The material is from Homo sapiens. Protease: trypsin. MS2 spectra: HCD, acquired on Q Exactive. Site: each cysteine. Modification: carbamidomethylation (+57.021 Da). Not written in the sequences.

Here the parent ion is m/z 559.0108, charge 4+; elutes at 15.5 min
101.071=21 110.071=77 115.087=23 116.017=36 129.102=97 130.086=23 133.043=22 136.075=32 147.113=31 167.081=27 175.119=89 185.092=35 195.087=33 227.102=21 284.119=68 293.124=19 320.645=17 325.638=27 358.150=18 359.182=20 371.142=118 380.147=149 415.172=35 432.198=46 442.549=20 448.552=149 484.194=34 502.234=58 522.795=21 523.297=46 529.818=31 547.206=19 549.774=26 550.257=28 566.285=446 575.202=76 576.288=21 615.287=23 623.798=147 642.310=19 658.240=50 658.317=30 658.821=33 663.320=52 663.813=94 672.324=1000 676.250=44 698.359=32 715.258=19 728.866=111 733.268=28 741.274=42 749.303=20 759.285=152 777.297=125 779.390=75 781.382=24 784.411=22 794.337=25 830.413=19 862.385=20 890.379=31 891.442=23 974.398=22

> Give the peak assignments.
672.324: y11^2
566.285: y9^2
759.285: b7-H2O
448.552: y11^3
380.147: b7-H2O^2
623.798: y10^2
777.297: b7
728.866: y12^2
663.813: y11-NH3^2
175.119: y1
110.071: imm(H)
575.202: b5
779.390: y13^2
663.320: y11-H2O^2
658.240: b6-H2O
523.297: y4
676.250: b6
415.172: b4
195.087: b2
136.075: imm(Y)
890.379: b8
781.382: y6
615.287: y10-NH3^2
133.043: imm(C(cam))
862.385: a8
749.303: a7
547.206: a5
358.150: b3

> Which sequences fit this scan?
HGYGCTTLPDGHREEGKYR, 0.99

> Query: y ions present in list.
y1, y4, y6, y9, y10, y11, y12 and y13.

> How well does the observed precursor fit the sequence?
m/z (calc) = 559.0105; error = +0.5 ppm.

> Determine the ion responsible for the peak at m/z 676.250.
At m/z 676.250: b6, corresponding to the first 6 residues (HGYGCT), charge 1+.

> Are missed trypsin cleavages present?
2, C-terminal to R13 and K17.